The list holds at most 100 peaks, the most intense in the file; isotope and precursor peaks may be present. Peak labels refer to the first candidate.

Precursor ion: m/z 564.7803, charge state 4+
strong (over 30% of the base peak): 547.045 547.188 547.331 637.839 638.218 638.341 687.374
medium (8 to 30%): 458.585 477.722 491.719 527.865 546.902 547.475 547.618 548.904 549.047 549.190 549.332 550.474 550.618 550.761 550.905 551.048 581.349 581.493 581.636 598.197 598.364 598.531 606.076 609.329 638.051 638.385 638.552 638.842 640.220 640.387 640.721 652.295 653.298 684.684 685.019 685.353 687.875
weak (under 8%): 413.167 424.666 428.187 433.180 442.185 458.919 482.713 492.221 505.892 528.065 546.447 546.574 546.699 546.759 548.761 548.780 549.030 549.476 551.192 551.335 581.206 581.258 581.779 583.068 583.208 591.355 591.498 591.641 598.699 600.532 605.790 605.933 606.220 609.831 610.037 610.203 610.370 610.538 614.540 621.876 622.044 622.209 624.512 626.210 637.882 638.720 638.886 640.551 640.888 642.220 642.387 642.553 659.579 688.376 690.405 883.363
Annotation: 609.33 y11^2, 637.84 y12^2, 687.37 y13^2, 458.59 y13^3, 684.68 y19^3, 883.36 b8, 442.19 b8^2, 491.72 b9^2, 433.18 b8-18^2, 482.71 b9-18^2, 548.78 p-64^4, 458.92 y13^3 13C, 492.22 b9^2 13C, 549.03 p-64^4 13C, 609.83 y11^2 13C, 685.02 y19^3 13C, 685.35 y19^3 13C2, 687.88 y13^2 13C, 688.38 y13^2 13C2
Sequence: GM[+15.9949]GQKDSYVGDEAQSKRGILT
Confidence: 90%
Mods: oxidation on M2
Elemental formula: C93H154N28O35S
Theoretical neutral mass: 2255.0852 Da
Intensity explained: 24%
Cleavages seen: 4 of 20
Precursor neutral mass: 2255.092 Da
Residues whose order the peaks leave open: G1-M2, G3-Y8, D11-T21

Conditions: The origin of the sample is Homo sapiens. Conditions of this sample: material: CUSA fluid from tumor core; clinical group: recurrent glioblastoma; extract: <10 kDa filtrate, intact peptides (FASP); pooling: pooled across patients. The samples were not digested with a protease. Instrument = LTQ Orbitrap Elite.